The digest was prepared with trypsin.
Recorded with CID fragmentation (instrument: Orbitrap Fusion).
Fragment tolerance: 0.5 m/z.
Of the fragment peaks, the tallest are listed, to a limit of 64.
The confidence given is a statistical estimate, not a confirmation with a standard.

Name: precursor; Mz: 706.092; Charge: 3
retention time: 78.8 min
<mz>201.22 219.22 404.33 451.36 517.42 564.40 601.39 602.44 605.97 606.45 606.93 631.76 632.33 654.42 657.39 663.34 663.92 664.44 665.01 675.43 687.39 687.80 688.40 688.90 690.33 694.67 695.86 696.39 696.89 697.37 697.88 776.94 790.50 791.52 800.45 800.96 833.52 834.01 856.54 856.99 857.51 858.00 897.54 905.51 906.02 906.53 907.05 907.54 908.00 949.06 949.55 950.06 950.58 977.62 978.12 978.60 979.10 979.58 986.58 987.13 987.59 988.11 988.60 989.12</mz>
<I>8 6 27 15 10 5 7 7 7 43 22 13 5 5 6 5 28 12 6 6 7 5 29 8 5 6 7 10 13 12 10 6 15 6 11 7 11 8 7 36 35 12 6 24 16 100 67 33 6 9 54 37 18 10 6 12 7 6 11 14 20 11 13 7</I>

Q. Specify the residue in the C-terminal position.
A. Lysine, K.

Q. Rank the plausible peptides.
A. [iTRAQ8plex]-VLSADDK[iTRAQ8plex]TNIK[iTRAQ8plex]
P(correct): 99%

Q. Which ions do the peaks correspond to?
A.
  606.45 y5^2
  856.99 y10^2
  663.92 y6^2
  404.33 b1
  905.51 b6
  790.50 b5
  451.36 y1
  800.45 y9^2
  833.52 b10^2
  517.42 b2
  791.52 b5+i
  675.43 b4
  657.39 b4-H2O
  776.94 b9^2
  564.40 y2

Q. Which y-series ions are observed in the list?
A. y1, y2, y5, y6, y9 and y10.

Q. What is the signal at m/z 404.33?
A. For m/z 404.33, the assignment is b1: the first residue (V), charge 1+.

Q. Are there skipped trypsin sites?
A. 1; cleavage was missed after K7.

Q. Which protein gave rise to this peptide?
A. Hemoglobin subunit alpha-1/2 (Hba1, P01946), residues 2 to 12 (shared; other genes: 1).